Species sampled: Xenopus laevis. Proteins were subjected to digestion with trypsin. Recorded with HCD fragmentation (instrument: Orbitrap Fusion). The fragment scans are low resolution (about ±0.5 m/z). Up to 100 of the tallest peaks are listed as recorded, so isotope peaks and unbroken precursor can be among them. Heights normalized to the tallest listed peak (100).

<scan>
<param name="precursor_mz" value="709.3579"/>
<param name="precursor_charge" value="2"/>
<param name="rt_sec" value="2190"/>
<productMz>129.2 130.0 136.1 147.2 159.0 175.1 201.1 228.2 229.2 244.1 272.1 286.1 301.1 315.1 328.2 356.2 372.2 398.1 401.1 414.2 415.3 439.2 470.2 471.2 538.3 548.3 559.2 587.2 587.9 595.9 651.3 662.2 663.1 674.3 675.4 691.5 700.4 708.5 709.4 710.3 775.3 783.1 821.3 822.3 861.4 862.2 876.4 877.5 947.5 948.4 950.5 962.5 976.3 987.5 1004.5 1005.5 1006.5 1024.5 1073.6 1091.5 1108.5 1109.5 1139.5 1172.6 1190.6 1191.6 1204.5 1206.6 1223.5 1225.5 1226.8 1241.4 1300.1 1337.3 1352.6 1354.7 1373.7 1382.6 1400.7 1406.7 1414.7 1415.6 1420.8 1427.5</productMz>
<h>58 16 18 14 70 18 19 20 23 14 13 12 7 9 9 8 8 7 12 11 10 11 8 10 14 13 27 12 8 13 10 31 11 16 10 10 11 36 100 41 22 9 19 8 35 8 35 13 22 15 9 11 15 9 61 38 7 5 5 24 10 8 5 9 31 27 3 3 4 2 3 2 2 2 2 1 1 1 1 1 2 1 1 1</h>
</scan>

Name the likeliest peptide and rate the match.
GAVWGATINNDATK (prob. 99%)

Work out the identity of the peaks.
[(129.2, "b2 or y1-18"), (147.2, "y1"), (159.0, "imm W"), (228.2, "b3"), (301.1, "y3-18"), (414.2, "b4"), (439.2, "y8^2"), (471.2, "b5"), (548.3, "y5"), (595.9, "y11^2"), (662.2, "y6"), (663.1, "y6 M+1"), (700.4, "parent-18^2"), (775.3, "y7"), (876.4, "y8"), (877.5, "y8 M+1"), (947.5, "y9"), (948.4, "y9 M+1"), (1004.5, "y10"), (1005.5, "y10 M+1"), (1190.6, "y11"), (1191.6, "y11 M+1")]

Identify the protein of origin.
Serine-threonine kinase receptor-associated protein (XELAEV_18016577mg, A0A974HS18), residues 101 to 114 (other genes whose proteins hold it: 1).